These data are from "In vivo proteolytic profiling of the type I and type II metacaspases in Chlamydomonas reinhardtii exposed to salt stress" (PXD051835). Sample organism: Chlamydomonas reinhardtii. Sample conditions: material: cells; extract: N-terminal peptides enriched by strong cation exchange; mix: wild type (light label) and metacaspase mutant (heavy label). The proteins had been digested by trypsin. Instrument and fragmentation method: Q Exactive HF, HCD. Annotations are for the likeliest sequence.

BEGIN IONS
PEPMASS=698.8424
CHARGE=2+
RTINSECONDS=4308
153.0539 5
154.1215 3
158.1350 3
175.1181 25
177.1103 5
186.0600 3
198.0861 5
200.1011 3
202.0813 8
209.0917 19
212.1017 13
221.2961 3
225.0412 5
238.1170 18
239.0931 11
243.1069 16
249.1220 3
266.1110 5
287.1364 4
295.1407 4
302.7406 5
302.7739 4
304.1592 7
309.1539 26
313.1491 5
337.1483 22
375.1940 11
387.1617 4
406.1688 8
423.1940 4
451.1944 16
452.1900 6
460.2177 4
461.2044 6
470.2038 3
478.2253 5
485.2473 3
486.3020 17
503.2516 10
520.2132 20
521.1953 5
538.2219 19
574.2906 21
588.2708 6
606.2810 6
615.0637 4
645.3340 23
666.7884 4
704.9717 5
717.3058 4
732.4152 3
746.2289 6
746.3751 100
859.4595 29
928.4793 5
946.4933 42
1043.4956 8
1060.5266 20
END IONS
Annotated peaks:
175.1181  y1
200.1011  internal AQ
202.0813  internal NS
209.0917  b2
238.1170  a3
243.1069  internal GAN
266.1110  b3
287.1364  y2-NH3
304.1592  y2
309.1539  a4
337.1483  b4
375.1940  y3
423.1940  a5
451.1944  b5
485.2473  y4-H2O
503.2516  y4
520.2132  b6-H2O
521.1953  b6-NH3
538.2219  b6
574.2906  y5
645.3340  y6
746.3751  y7
859.4595  y8
928.4793  y9-H2O
946.4933  y9
1043.4956  y10-NH3
1060.5266  y10
Proposed peptide: (pyro)-QPGANSITAAQAER, probability 99%
Calculated mass: 1395.6743 Da
Matched intensity: 74%
Cleavages seen: 12 of 13
From protein: histidine kinase (CHLRE_13g571200v5, A0A2K3CZT1)
Position in protein: 822-835
Neutral mass: 1395.670 Da
Order taken from the database: Q1-P2